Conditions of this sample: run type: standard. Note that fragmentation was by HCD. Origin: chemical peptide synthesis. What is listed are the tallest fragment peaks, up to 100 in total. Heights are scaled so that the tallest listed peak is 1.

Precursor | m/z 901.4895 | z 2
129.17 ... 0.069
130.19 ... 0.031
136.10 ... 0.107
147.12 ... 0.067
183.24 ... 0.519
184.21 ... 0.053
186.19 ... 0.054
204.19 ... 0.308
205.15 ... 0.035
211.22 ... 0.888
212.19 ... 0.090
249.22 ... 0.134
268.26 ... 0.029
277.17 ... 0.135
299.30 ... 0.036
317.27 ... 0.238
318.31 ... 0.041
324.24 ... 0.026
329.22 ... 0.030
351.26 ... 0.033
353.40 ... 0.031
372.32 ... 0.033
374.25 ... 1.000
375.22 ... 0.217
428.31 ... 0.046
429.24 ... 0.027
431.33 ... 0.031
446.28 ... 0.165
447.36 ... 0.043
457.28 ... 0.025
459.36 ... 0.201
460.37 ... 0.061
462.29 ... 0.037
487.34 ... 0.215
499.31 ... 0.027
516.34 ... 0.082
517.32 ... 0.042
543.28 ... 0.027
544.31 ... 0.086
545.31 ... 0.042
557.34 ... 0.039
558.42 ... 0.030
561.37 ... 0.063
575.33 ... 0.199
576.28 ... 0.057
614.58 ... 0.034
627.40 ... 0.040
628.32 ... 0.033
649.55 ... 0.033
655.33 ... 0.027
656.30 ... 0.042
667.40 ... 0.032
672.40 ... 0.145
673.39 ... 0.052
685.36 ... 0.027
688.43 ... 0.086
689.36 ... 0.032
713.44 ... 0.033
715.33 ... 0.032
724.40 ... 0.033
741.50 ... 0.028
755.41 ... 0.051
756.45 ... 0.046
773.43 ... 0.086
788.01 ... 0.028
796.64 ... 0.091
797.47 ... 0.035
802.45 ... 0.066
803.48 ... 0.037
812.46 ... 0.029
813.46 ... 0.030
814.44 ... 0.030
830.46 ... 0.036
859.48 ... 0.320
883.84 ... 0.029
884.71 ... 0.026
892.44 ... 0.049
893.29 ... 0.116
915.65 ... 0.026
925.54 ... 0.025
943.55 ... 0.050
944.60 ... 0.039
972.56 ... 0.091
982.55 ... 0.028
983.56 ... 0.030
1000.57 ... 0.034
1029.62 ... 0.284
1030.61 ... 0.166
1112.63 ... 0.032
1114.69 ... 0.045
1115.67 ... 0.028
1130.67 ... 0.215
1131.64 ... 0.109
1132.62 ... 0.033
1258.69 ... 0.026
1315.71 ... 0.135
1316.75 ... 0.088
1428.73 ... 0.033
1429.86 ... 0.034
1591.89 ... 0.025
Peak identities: y13 at 1315.71, b5 at 544.31, b7 at 773.43, y4-NH3 at 429.24, b7-H2O at 755.41, b10-H2O at 982.55, b10-H2O 13C at 983.56
Putative IDs: {"PLYLGQTGLGNIEELGK": "60%"}